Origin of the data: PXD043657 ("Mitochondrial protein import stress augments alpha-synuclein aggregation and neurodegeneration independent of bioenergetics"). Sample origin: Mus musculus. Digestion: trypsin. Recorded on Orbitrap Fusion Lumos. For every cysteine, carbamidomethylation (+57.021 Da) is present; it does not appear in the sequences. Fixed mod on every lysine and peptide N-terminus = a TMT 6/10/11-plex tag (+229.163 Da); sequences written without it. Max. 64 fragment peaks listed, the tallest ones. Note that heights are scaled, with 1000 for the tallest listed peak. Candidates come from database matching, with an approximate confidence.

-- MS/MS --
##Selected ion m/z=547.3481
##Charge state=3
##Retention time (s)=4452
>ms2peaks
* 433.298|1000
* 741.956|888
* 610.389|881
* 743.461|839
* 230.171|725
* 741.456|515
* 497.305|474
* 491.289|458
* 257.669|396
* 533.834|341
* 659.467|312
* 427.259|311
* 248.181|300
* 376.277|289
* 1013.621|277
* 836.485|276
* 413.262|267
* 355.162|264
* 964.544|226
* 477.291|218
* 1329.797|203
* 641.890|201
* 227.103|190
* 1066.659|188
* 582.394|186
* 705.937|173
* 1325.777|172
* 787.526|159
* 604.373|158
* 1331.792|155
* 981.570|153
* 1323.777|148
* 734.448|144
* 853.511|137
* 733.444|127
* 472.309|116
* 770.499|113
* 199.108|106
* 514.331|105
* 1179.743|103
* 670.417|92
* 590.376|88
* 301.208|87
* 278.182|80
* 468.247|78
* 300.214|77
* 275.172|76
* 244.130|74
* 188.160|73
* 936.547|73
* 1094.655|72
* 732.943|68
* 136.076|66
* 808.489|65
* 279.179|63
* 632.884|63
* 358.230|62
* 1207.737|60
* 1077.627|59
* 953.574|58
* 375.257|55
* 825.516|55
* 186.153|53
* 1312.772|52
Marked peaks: 376.277 is y1; 433.298 is y2; 659.467 is y4; 787.526 is y5; 1013.621 is y7; 670.417 is y10²⁺; 301.208 is b1; 358.230 is b2; 514.331 is b3; 257.669 is b3²⁺; 853.511 is b6; 427.259 is b6²⁺; 981.570 is b7; 491.289 is b7²⁺; 1094.655 is b8; 1207.737 is b9; 604.373 is b9²⁺; 632.884 is b10²⁺; 770.499 is y5-NH3; 497.305 is b3-NH3; 610.389 is b4-NH3; 836.485 is b6-NH3; 964.544 is b7-NH3; 1077.627 is b8-NH3; 825.516 is a6; 953.574 is a7; 1066.659 is a8; 1179.743 is a9; 199.108 is int PE-CO; 227.103 is int PE; 355.162 is int PEQ; 468.247 is int IPEQ; 230.171 is tag ion
Possible peptides:
- AGRIPEQILGK (0.99)
Modified residues: only the fixed ones
Elemental formula: C68[13C]8H132N18[15N]2O19
Calculated monoisotopic mass: 1639.0187 Da
Precursor mass error: +2.3 ppm
Intensity explained: 57%
Backbone bonds with an ion: 9 of 10
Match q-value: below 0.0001
Protein: Dual specificity mitogen-activated protein kinase kinase 1 (Map2k1, P31938)
Protein's organism: Mus musculus
Residues the ladder does not order: P5-E6